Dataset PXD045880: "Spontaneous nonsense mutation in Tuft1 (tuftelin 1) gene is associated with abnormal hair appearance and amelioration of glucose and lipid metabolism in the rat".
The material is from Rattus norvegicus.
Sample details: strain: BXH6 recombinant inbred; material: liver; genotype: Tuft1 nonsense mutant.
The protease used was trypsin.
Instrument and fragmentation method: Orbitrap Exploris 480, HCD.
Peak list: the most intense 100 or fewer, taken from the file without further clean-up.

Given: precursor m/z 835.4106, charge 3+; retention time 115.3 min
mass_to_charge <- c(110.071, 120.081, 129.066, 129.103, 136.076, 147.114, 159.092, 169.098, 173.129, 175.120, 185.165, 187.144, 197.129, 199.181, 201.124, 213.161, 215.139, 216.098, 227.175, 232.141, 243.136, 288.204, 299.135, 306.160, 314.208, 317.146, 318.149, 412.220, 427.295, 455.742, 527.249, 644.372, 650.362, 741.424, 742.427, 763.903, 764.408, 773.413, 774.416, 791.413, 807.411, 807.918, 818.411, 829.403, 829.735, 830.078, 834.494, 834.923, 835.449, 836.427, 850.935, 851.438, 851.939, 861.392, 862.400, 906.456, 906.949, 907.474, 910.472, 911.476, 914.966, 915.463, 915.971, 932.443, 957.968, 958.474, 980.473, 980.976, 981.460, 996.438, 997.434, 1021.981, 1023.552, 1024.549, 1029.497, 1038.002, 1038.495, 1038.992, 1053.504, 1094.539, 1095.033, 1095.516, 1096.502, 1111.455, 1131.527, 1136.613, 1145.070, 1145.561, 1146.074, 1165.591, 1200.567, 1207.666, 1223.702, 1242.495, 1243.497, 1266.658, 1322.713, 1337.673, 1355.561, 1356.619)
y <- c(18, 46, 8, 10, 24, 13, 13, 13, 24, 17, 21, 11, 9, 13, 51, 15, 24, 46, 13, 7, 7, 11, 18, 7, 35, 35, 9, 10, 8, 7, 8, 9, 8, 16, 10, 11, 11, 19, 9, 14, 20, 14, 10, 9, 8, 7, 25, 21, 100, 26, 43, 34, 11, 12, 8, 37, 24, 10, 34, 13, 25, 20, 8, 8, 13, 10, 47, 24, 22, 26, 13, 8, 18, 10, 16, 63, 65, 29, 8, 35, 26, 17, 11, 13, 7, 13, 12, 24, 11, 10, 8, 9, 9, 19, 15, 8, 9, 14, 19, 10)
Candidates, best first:
- TNTLDMQSSGFDALLHEVQEIR (confidence 0.99)
Cleavages seen: 16 of 21
Species: Rattus norvegicus
Observed mass: 2503.210 Da
Peaks accounted for: imm. H 110.07, imm. F 120.08, y1 175.12, int TL-CO 187.14, int TL-H2O 197.13, int LL-CO 199.18, int TL 215.14, b2 216.10, int LL 227.18, int EI 243.14, y2 288.20, b3-H2O 299.14, b3 317.15, b3 13C 318.15, b4-H2O 412.22, y7²⁺ 455.74, b5-H2O 527.25, y5 644.37, y13²⁺ 763.90, y13²⁺ 13C 764.41, y6 773.41, y6 13C 774.42, y14²⁺ 807.41, y14²⁺ 13C 807.92, parent-H2O³⁺ 829.40, parent-H2O³⁺ 13C 829.74, y15²⁺ 850.94, y15²⁺ 13C 851.44, y15²⁺ 13C2 851.94, y16-NH3²⁺ 906.46, y7 910.47, y7 13C 911.48, y16²⁺ 914.97, y16²⁺ 13C 915.46, y16²⁺ 13C2 915.97, b18²⁺ 980.47, b18²⁺ 13C 980.98, y8 1023.55, y8 13C 1024.55, y18-NH3²⁺ 1029.50, y18²⁺ 1038.00, y18²⁺ 13C 1038.50, y18²⁺ 13C2 1038.99, y19²⁺ 1094.54, y19²⁺ 13C 1095.03, y20²⁺ 1145.07, y10 1207.67, y11 1322.71